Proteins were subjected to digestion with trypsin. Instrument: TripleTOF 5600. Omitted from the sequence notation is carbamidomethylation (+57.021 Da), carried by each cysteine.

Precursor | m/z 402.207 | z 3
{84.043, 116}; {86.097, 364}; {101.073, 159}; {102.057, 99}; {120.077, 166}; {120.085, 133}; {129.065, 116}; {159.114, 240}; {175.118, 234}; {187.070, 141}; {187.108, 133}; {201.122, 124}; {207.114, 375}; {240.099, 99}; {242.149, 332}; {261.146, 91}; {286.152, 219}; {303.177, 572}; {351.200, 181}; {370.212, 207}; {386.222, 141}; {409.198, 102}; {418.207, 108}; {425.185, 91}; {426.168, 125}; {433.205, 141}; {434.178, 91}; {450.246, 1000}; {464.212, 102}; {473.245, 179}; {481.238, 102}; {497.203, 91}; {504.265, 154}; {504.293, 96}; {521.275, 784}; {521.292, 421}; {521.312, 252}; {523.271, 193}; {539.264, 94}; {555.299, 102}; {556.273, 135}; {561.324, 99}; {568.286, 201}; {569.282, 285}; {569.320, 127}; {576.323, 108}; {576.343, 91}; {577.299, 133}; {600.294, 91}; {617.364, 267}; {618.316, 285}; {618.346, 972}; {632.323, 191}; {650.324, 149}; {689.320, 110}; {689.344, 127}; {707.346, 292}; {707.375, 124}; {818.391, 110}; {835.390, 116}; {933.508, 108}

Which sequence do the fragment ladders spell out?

The precursor ion (m/z 402.207, charge 3+) has a neutral mass of 1203.599 Da.

y series | from C-terminus | start H2O + H+ (19.018):
y1 175.118: +156.100 = R
y2 303.177: +128.059 = Q
y3 450.246: +147.069 = F
y4 521.275: +71.029 = A
y5 650.324: +129.049 = E
y6 707.346: +57.022 = G
y7 835.390: +128.044 = Q
Intact peptide (MH+) less the final y ion: 369.22 = an unread stretch

b-ion series, N-terminus onward, starting at 1.007 (a proton):
b ion 129.065: +128.058 = a gap (could be Q, or A + G, in either order)
b ion 242.149: +113.084 = L/I
b ion 370.212: +128.063 = Q

Partial sequence: {128.058}LQQGEAFQR. L = Leu or Ile.

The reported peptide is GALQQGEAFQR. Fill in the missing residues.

GA accounts for the 128.058 gap (calc. 128.059).
Calculated mass 1203.600 Da; observed 1203.599 Da.

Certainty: very strong, 99%
What each peak is: y(1) 175.118, y(2) 303.177, y(3) 450.246, y(4) 521.275, y(4)++ 261.146, y(5) 650.324, y(6) 707.346, y(7) 835.390, y(7)++ 418.207, b(2) 129.065, b(3) 242.149, b(4) 370.212, y(2)-NH3 286.152, y(5)-H2O 632.323, y(6)-H2O 689.344, y(7)-NH3 818.391, y(7)-H2O++ 409.198, b(5)-NH3 481.238, a(2) 101.073, int. GE 187.070, imm(E-H2O) 84.043, imm(L/I) 86.097, imm(E) 102.057